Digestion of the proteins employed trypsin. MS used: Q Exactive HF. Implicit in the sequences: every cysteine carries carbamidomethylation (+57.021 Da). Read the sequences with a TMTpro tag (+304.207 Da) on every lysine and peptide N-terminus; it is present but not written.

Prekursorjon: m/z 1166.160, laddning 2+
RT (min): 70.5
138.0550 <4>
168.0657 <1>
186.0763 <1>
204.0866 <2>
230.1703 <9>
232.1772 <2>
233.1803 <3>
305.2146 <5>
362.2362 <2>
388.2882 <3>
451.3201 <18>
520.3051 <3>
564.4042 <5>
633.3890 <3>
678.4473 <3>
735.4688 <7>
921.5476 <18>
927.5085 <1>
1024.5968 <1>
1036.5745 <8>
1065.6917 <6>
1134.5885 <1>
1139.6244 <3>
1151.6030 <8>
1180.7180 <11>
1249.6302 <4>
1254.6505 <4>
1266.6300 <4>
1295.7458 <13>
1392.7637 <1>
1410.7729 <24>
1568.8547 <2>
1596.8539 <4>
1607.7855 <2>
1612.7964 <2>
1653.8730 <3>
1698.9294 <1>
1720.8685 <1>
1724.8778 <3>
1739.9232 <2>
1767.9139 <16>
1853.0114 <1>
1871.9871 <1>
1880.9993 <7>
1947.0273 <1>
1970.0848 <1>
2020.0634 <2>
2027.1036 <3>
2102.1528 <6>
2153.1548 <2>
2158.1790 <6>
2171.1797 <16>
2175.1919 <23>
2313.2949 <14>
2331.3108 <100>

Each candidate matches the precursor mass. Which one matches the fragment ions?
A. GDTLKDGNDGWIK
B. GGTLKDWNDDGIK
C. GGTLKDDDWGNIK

The peptide is GGTLKDDDWGNIK (C).

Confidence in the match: firm, 99%
Explained peaks:
- p, 2331.31
- b8, 1410.77
- y5, 921.55
- y1, 451.32
- b11, 1767.91
- b7, 1295.75
- b6, 1180.72
- y6, 1036.57
- y7, 1151.60
- y4, 735.47
- b12, 1881.00
- b5, 1065.69
- tag ion, 305.21
- y2, 564.40
- y8, 1266.63
- b9, 1596.85
- y3, 678.45
- b10, 1653.87
- b4, 633.39
- b3, 520.31
- a11, 1739.92
- b1, 362.24
- a9, 1568.85
- y12, 1970.08
- y9, 1698.93
- a12, 1853.01
- b8-H2O, 1392.76